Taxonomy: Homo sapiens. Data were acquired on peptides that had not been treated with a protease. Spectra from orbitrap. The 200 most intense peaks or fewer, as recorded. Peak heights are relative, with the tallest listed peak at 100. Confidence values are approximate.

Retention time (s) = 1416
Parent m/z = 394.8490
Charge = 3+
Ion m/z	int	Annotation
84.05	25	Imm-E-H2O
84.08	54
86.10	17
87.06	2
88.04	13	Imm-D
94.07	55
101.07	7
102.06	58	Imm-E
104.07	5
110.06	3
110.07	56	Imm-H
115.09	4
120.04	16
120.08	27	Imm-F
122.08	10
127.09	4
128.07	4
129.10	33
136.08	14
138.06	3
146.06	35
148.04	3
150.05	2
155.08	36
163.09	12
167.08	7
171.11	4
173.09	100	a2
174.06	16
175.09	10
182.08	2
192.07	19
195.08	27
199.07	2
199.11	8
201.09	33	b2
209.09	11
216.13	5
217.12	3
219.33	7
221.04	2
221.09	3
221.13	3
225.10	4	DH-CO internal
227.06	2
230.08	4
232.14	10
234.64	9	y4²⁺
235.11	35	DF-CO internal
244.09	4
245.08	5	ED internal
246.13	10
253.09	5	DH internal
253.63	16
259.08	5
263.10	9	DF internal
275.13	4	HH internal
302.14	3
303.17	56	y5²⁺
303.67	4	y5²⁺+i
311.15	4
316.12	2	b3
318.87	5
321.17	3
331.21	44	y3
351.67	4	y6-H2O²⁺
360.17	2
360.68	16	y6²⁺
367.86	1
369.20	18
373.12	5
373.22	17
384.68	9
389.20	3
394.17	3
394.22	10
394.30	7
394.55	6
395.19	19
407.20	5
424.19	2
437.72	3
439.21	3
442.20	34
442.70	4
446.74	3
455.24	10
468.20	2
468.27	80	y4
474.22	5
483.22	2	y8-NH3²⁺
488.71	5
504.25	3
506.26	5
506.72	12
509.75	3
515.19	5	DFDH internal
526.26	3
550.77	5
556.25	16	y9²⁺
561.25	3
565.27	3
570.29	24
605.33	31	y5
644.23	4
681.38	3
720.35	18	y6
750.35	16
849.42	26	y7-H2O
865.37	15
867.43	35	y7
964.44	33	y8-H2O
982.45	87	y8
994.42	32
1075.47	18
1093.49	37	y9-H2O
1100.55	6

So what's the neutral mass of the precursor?
1181.525 Da, the result of (m/z minus 1.00728) times 3.

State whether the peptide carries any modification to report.
Modifications to report: none.

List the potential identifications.
* AEDFDHHGRV, 99%

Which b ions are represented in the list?
b2 and b3.

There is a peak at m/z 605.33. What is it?
The peak at m/z 605.33 belongs to y5, i.e. the last 5 residues (HHGRV), charge 1+.

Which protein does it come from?
Protein SLX4IP (SLX4IP, Q5VYV7), residues 302 to 311.

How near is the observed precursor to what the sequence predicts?
Calculated m/z 394.8477 implies an error of +3.2 ppm.